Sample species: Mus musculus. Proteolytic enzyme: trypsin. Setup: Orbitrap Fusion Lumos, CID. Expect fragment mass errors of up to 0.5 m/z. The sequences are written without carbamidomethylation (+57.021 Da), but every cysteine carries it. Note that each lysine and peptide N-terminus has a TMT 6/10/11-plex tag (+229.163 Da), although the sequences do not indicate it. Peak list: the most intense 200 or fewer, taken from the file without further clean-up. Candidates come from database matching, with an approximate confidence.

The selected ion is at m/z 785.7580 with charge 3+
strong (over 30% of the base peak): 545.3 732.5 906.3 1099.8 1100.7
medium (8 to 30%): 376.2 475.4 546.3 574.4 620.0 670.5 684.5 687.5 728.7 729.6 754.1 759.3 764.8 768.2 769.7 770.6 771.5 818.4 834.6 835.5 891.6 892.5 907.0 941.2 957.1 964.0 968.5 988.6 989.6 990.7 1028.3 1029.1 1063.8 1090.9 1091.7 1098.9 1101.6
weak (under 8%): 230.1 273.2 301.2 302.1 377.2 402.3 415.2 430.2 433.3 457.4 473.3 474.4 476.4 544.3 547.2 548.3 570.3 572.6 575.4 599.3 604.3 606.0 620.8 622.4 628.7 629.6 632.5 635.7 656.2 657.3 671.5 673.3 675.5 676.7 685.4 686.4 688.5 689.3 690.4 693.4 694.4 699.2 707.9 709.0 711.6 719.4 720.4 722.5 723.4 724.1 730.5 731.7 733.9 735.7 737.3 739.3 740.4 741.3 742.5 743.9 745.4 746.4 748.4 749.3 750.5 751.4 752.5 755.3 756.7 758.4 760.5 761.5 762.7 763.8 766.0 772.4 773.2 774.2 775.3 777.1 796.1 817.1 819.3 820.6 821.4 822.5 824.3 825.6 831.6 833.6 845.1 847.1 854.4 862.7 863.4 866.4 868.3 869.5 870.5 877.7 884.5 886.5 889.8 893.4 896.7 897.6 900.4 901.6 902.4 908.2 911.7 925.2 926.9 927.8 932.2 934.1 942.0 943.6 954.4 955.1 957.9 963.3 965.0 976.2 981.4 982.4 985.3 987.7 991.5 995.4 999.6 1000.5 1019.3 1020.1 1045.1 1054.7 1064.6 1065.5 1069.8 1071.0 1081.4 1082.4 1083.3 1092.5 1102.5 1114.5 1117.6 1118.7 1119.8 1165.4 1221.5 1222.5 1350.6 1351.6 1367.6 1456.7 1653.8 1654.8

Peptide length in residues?
The peptide has 17 residues.

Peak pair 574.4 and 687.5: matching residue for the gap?
Measured gap 113.1 versus residue mass 113.1: a match to leucine or isoleucine (L/I).

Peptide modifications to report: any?
No.

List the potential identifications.
AEDSGEYTREPGFIVVK
Estimated probability: 99%

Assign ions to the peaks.
b1 (301.2); y1 (376.2); y1 isotope (377.2); a2 (402.3); b2 (430.2); y2 (475.4); y2 isotope (476.4); b3 (545.3); b3 isotope (546.3); y3 (574.4); y3 isotope (575.4); b9++ (620.0); y4-NH3 (670.5); y4-NH3 isotope (671.5); b10++ (684.5); y4 (687.5); y4 isotope (688.5); b11++ (732.5); y11++ (769.7); b6 (818.4); b6 isotope (819.3); y5 (834.6); y6 or b14++ (891.6); y14++ (906.3); b15++ (941.2); b7 (981.4); y7 (988.6); y7 isotope (989.6); y16++ (1028.3); b8 (1082.4); b8 isotope (1083.3); y8 (1117.6); b10 (1367.6)

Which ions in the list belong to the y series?
y1, y2, y3, y4, y5, y7, y8, y11, y14 and y16.

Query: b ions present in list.
b1, b2, b3, b6, b7, b8, b9, b10, b11 and b15.

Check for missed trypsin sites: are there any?
Missed sites: 1, after R9.